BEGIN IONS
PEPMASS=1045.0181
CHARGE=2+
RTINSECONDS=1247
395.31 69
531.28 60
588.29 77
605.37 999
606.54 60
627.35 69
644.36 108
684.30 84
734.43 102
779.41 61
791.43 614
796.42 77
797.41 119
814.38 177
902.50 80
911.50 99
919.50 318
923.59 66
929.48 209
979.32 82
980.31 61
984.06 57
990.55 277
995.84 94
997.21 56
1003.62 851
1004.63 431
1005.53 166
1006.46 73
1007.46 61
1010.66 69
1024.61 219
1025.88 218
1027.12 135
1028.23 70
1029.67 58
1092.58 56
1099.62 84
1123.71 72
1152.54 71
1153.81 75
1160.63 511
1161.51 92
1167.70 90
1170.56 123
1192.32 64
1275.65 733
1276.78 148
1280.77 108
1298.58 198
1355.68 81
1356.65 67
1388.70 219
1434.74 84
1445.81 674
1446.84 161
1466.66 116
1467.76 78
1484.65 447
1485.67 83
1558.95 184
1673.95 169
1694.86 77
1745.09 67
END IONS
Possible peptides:
1. NETADLGLDIGAQGEPLGYR (0.99)
Precursor mass error: +4.4 ppm; Matched intensity: 73%; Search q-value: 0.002; Taxon: Homo sapiens; Observed mass: 2088.022 Da; Specificity: one end was not made by the enzyme
Annotation: 395.31 is y3, 605.37 is y5, 734.43 is y6, 791.43 is y7, 919.50 is y8, 990.55 is y9, 1160.63 is y11, 1275.65 is y12, 1388.70 is y13, 1445.81 is y14, 1558.95 is y15, 1673.95 is y16, 923.59 is y18^2, 531.28 is b5, 644.36 is b6, 814.38 is b8, 929.48 is b9, 1099.62 is b11, 1170.56 is b12, 1298.58 is b13, 1355.68 is b14, 1484.65 is b15, 1694.86 is b17, 588.29 is y5-17, 902.50 is y8-17, 1029.67 is y10-18, 627.35 is b6-17, 684.30 is b7-17, 796.42 is b8-18, 797.41 is b8-17, 911.50 is b9-18, 1024.61 is b10-18, 1152.54 is b12-18, 1280.77 is b13-18, 1466.66 is b15-18, 606.54 is y5 isotope, 1161.51 is y11 isotope, 1276.78 is y12 isotope, 1356.65 is b14 isotope, 1446.84 is y14 isotope, 1485.67 is b15 isotope

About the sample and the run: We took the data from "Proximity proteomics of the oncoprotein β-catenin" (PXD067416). Species of origin: Homo sapiens. Protease used: trypsin. Note that the data were acquired on LTQ Orbitrap Velos with CID fragmentation. MS2 resolution: low (0.5 m/z tolerance).